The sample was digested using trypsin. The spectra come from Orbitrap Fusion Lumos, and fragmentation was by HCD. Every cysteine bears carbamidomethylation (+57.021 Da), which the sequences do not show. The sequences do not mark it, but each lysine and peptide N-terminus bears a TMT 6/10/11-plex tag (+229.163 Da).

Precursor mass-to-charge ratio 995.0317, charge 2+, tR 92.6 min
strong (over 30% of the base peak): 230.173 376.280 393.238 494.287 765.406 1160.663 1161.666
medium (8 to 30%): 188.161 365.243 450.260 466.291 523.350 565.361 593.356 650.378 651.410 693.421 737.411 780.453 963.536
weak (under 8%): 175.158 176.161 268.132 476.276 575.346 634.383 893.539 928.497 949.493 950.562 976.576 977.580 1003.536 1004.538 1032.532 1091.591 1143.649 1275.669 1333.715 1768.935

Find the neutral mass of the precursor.
Neutral mass = 2 × (m/z − 1.00728) = 1988.049 Da.

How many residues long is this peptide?
The peptide is 13 residues long.

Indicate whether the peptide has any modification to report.
Yes - oxidation on M8.

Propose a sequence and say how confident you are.
YTVGDPSM(+15.99)LEQFK (99%)

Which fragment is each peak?
230.17 (intact tag), 365.24 (a1), 376.28 (y1), 393.24 (b1), 466.29 (a2), 476.28 (b2-18), 494.29 (b2), 523.35 (y2), 565.36 (a3), 575.35 (b3-18), 593.36 (b3), 634.38 (y3-17), 650.38 (b4), 651.41 (y3), 737.41 (a5), 765.41 (b5), 780.45 (y4), 893.54 (y5), 949.49 (b7), 976.58 (y6-64), 977.58 (y6-64+i), 1032.53 (b8-64), 1160.66 (y8-64)